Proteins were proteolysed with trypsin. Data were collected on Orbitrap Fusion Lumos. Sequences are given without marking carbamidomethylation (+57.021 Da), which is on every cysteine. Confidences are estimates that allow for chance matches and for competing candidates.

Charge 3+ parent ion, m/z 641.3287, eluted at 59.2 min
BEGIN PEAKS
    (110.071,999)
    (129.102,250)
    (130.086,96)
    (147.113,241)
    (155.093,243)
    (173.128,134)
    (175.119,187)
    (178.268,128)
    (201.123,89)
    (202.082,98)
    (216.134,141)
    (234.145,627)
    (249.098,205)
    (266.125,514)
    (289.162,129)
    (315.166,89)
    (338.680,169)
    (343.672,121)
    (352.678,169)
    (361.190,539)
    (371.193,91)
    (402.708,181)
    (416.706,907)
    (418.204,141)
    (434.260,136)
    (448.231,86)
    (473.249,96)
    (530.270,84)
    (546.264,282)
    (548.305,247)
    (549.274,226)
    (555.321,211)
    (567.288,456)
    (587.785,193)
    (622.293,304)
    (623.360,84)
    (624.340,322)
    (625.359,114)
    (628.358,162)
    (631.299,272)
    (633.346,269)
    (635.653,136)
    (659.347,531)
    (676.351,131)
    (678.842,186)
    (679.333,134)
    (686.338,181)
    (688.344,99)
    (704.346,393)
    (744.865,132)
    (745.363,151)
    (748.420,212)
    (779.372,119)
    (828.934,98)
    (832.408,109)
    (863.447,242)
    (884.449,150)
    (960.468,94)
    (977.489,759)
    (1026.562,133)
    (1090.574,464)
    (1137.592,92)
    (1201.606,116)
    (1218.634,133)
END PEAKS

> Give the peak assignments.
110.071 (imm. H) | 416.706 (b7²⁺) | 977.489 (y9) | 234.145 (y2) | 266.125 (b2) | 1090.574 (y10) | 567.288 (b5) | 704.346 (b6) | 622.293 (b11-H2O²⁺) | 631.299 (b11²⁺) | 129.102 (y1-H2O) | 548.305 (y5) | 863.447 (y8) | 147.113 (y1) | 549.274 (b5-H2O) | 748.420 (y7) | 249.098 (b2-NH3) | 587.785 (b10²⁺) | 678.842 (b12-H2O²⁺) | 686.338 (b6-H2O) | 352.678 (b6²⁺) | 745.363 (b13²⁺ M+1) | 884.449 (y16-NH3²⁺) | 216.134 (y2-H2O) | 434.260 (y4) | 635.653 (p-NH3³⁺) | 173.128 (int(SI-CO)) | 679.333 (b12-NH3²⁺) | 1218.634 (y11) | 744.865 (b13²⁺) | 676.351 (a6) | 343.672 (b6-H2O²⁺) | 779.372 (b14-H2O²⁺) | 1201.606 (y11-NH3) | 832.408 (b7) | 828.934 (y15²⁺) | 202.082 (int(NS)) | 130.086 (y1-NH3) | 473.249 (b8²⁺) | 960.468 (y9-NH3) | 315.166 (int(SIN)) | 201.123 (int(SI)) | 448.231 (b4-H2O) | 530.270 (b9²⁺)

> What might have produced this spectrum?
HQSITHQINDSINSISK - 0.99